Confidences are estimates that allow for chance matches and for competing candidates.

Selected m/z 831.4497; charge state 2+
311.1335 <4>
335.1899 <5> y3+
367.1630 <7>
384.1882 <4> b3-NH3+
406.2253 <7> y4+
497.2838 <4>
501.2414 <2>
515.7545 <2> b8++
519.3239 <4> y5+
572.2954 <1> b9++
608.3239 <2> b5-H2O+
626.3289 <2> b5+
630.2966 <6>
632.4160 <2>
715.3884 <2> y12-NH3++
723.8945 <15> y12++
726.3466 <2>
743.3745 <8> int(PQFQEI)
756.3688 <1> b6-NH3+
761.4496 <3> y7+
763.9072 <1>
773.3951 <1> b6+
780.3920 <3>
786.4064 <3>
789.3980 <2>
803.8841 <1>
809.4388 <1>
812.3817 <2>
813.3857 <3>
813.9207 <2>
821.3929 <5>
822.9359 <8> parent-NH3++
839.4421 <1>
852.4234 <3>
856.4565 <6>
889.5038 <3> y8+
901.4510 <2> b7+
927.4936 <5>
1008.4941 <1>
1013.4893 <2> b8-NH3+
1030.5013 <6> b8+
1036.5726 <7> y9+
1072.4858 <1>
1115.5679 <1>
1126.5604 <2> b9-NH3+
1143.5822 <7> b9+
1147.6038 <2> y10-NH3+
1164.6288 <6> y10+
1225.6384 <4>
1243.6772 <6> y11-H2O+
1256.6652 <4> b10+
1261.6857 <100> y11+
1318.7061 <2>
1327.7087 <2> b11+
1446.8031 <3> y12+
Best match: TNK(cam)PQFQEIIASTK
Certainty: likely
Not ruled out: none
Neutral mass: 1660.885 Da

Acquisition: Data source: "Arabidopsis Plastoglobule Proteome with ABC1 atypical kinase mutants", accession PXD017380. Origin (species): Arabidopsis thaliana. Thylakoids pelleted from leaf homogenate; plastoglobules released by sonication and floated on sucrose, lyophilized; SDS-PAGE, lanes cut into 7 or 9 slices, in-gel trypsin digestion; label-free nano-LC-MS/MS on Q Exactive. Recorded for this sample: strain: Col-0; time: 2.5 weeks growth; medium: soil, 16 hour photoperiod. The protease here was trypsin. Spectra from Q Exactive.